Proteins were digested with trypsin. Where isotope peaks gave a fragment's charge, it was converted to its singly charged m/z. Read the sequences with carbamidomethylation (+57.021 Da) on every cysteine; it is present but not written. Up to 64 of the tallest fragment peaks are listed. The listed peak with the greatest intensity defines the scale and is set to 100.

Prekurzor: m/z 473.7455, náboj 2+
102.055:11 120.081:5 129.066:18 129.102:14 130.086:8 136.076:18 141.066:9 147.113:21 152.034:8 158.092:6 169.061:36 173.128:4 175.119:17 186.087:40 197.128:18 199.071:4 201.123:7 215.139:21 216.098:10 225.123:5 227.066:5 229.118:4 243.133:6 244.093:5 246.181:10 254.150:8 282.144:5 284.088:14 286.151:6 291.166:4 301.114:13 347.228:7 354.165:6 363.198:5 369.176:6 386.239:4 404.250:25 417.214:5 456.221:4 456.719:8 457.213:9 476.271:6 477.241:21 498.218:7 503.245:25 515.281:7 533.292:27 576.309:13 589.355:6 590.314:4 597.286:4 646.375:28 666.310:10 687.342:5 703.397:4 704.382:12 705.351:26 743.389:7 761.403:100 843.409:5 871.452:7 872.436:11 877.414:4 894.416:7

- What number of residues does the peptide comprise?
  9 residues.

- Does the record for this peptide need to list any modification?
  Modifications to report: none.

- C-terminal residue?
  It is lysine (K).

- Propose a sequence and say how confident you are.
  1) GQDLEGTVK (prob. 99%)

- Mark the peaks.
  y(7) at 761.403 | b(2) at 186.087 | b(2)-NH3 at 169.061 | y(6) at 646.375 | y(5) at 533.292 | y(4) at 404.250 | y(1) at 147.113 | int. LE-CO at 215.139 | y(1)-H2O at 129.102 | b(3)-NH3 at 284.088 | b(3) at 301.114 | y(8)-NH3 at 872.436 | E immonium at 102.055 | y(2) at 246.181 | int. QD-CO at 216.098 | y(1)-NH3 at 130.086 | int. TV at 201.123 | y(8)-H2O at 871.452 | y(3) at 347.228 | y(5)-H2O at 515.281 | y(7)-H2O at 743.389 | a(2) at 158.092 | int. LE at 243.133 | int. LE-H2O at 225.123 | int. QD at 244.093 | int. TV-CO at 173.128 | int. DL at 229.118 | y(4)-H2O at 386.239

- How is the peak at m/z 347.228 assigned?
  The ion y(3) gives the peak at m/z 347.228; it corresponds to the last 3 residues (TVK), charge 1+.

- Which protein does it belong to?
  Elongation factor Ts, mitochondrial (LOC104245598, A0A1U7Y8T5, Nicotiana sylvestris), residues 258 to 266 (not unique: other genes encoding it, 2).

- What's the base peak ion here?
  Peak at m/z 761.403, assigned y(7): the last 7 residues (DLEGTVK), charge 1+.